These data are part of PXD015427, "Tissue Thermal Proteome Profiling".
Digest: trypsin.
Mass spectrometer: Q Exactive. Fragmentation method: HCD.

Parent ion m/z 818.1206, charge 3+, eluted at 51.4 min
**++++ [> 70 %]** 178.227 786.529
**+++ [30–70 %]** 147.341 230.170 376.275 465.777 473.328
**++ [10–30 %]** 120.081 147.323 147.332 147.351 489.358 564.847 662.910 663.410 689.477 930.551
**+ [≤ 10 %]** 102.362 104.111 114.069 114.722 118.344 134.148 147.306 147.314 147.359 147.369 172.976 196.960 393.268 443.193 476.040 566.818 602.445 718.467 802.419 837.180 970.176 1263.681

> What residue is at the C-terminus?
Lysine, written K.

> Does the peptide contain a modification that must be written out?
Yes, report a TMT 6/10/11-plex tag on the N-terminus, a TMT 6/10/11-plex tag on K2, oxidation on M8 and a TMT 6/10/11-plex tag on K15.

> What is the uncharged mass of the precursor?
Taking the proton mass 1.00728 off the m/z and then multiplying by 3 gives 2451.340 Da.

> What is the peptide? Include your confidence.
[TMT6plex]-MK[TMT6plex]PDETPM[Oxidation]FDPSLLK[TMT6plex] 99%

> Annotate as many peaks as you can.
  786.529 y5
  230.170 intact tag
  376.275 y1
  465.777 b4++
  489.358 y2
  689.477 y4
  120.081 imm. F
  930.551 b4
  602.445 y3
  718.467 b2

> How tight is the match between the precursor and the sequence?
The calculated m/z equals 818.1193; accordingly, the error equals +1.5 ppm.

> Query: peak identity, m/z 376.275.
m/z 376.275 is y1: the last residue (K), charge 1+.